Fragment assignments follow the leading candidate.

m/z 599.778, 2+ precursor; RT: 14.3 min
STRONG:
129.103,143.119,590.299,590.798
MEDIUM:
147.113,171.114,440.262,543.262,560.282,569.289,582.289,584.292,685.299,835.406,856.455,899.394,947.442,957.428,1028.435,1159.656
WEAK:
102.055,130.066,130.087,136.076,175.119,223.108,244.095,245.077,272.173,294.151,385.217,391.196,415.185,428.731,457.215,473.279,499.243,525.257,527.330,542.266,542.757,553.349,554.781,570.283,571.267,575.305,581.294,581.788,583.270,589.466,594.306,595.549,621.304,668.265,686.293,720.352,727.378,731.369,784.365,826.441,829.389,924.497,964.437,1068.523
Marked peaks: y(1) 147.11 | y(2) 294.15 | y(3) 457.22 | y(5) 685.30 | y(6) 784.37 | y(7) 899.39 | y(8) 1028.44 | y(9)^2+ 571.27 | b(2) 171.11 | b(4) 415.19 | y(1)-H2O 129.10 | y(1)-NH3 130.09 | y(5)-CH4SO 621.30 | y(5)-NH3 668.27 | y(8)-CH4SO 964.44 | a(2) 143.12 | E immonium 102.06 | Y immonium 136.08
ID: GLEDVNNYM(ox)K 0.99
Modifications: oxidation on M9
Formula: C50H79N13O19S
Calculated mass: 1197.5336 Da
Share of listed intensity explained: 36%
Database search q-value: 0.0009
Species: Acididesulfobacillus acetoxydans
Residues whose order the peaks leave open: none

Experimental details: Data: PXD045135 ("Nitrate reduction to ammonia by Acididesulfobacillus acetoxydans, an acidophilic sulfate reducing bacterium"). The biological material was derived from Acididesulfobacillus acetoxydans. Recorded for this sample: strain: DSM 29876; material: cells; medium: anoxic basal medium with glycerol and yeast extract; time: mid-exponential phase; treatment: sulfate as electron acceptor (20 mM sulfate). Enzyme used for proteolysis: trypsin. Data were collected with HCD fragmentation on Orbitrap Exploris 480.